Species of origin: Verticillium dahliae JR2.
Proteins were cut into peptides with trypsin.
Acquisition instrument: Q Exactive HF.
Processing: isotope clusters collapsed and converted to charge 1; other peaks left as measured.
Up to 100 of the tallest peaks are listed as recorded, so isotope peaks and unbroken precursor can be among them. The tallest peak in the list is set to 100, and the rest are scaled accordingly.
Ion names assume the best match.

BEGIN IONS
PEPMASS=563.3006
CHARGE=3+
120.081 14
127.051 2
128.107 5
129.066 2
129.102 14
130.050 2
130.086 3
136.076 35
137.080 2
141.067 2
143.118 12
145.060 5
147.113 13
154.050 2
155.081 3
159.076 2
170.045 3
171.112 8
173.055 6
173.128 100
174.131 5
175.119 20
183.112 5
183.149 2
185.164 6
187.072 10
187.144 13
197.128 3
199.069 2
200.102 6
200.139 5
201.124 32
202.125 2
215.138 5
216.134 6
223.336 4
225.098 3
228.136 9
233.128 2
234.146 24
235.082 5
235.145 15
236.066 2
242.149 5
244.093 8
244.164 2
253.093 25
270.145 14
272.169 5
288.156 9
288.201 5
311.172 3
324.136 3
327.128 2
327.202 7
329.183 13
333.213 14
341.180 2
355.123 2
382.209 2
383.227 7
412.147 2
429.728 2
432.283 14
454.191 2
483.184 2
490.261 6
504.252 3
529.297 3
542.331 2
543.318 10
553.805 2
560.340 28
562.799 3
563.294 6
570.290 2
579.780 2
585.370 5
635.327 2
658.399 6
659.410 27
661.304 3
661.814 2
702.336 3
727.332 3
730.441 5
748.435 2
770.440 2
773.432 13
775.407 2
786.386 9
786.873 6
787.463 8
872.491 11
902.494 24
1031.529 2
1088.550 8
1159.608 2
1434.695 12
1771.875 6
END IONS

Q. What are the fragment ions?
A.
ion	m/z
y1 +K	147.113
y2 +S	234.146
y3 +V	333.213
y4 +V	432.283
y5 +Q	560.340
y6 +V	659.410
y7 +A	730.441
y8 +G	787.463
y9 +N[Deamidated]	902.494
y10 +E	1031.529
y11 +G	1088.550
y12 +A	1159.608
b2 +SI	201.124
b3 +S	288.156
b5 +IQ	529.297
y1-H2O	129.102
y1-NH3	130.086
y2-H2O	216.134
y5-H2O	542.331
y5-NH3	543.318
y8-NH3	770.440
y13-H2O²⁺	635.327
b2-H2O	183.112
b3-H2O	270.145
b4-H2O	383.227
a2	173.128
internal AG	129.066
internal AV-CO	143.118
internal N[Deamidated]G-CO	145.060
internal GE-CO	159.076
internal AV	171.112
internal N[Deamidated]G	173.055
internal GE	187.072
internal QA	200.102
internal VQ-CO	200.139
internal VQ	228.136
internal IQ	242.149
internal N[Deamidated]GA	244.093
internal SIQ-H2O	311.172
internal VQV	327.202
internal SIQ	329.183
a2 13C	174.131
b2 13C	202.125

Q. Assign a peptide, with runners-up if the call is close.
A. SISIQAGEN[Deamidated]GAVQVVSK, near certain, 99%

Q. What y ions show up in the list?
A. y1, y2, y3, y4, y5, y6, y7, y8, y9, y10, y11 and y12.

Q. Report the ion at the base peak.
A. The identity of the m/z 173.128 peak is a2: the first 2 residues (SI), charge 1+, minus CO.

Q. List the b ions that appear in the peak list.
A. b2, b3 and b5.

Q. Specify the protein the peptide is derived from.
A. Ribosomal eL28/Mak16 domain-containing protein (BJF96_g4611, A0A2J8DQP3), residues 59 to 75.